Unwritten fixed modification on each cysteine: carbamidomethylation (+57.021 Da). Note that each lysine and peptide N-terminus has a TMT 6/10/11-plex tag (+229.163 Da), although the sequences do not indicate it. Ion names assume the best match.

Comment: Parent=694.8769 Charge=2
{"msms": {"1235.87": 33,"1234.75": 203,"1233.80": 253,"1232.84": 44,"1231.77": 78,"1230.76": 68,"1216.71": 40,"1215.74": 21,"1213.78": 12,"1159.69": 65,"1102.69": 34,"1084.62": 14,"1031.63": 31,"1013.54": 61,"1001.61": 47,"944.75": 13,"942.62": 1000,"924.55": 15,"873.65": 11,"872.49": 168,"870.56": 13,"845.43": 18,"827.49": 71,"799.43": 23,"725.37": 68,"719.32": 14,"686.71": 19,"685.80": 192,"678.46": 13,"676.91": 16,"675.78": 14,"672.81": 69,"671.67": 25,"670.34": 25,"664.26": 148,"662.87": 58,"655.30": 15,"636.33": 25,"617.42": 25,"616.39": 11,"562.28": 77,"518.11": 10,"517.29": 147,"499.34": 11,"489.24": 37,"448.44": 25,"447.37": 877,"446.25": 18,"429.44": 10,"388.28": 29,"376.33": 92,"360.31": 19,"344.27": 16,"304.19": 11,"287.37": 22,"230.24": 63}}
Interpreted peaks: 376.33 -> y1 +K; 447.37 -> y2 +A; 562.28 -> y3 +D; 725.37 -> y4 +Y; 872.49 -> y5 +F; 1001.61 -> y6 +E; 1102.69 -> y7 +T; 287.37 -> b1 +G; 388.28 -> b2 +T; 517.29 -> b3 +E; 664.26 -> b4 +F; 827.49 -> b5 +Y; 942.62 -> b6 +D; 1013.54 -> b7 +A; 499.34 -> b3-H2O; 360.31 -> a2; 489.24 -> a3; 636.33 -> a4; 799.43 -> a5; 685.80 -> precursor-H2O++; 448.44 -> y2 M+1; 518.11 -> b3 M+1; 873.65 -> y5 M+1
Interpretation: GTEFYDAK
Est. probability: 0.99
Monoisotopic mass: 1387.7389 Da | Precursor error: +0.2 ppm | Share of listed intensity explained: 70% | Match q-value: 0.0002 | From protein: DExH-box ATP-dependent RNA helicase DExH14 (PAPYR_865, A0ABQ8UVX9) | Protein positions: 1652-1659 | Taxon: Paratrimastix pyriformis | Observed mass: 1387.739 Da | Residues the ladder does not order: none

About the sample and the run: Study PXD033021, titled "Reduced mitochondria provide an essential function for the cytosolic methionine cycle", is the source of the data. The specimen is from Paratrimastix pyriformis. Sample details: material: cells; tmt channels: differential centrifugation subcellular fractions (LOPIT). Digested with trypsin. Data were collected with CID fragmentation on Orbitrap Fusion. Low-resolution MS/MS; allow 0.5 m/z on fragment masses.